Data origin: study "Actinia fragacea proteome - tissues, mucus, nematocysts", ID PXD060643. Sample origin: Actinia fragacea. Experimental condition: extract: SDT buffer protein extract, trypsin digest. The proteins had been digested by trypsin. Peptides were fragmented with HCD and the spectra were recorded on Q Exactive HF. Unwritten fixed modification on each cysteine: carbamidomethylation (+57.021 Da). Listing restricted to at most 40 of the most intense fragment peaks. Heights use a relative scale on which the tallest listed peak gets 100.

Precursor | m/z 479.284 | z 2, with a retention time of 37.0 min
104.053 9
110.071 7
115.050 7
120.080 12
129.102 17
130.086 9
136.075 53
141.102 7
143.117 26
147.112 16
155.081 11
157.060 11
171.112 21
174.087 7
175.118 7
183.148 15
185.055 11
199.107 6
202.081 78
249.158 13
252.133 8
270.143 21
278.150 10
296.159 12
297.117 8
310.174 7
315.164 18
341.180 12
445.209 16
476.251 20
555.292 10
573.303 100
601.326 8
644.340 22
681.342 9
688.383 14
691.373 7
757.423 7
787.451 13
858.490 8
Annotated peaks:
* 147.112 = y1 +K
* 688.383 = y6
* 787.451 = y7 +V
* 858.490 = y8 +A
* 171.112 = b2 +VA
* 129.102 = y1-H2O
* 130.086 = y1-NH3
* 143.117 = a2
Best match: VAVADELIK, probability 99%
Formula: C43H76N10O14
Calculated mass: 956.5542 Da
Intensity explained: 18%
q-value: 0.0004
Source protein: Spectrin beta chain (LOC116290061, A0A6P8HCV3)
Location: 519-527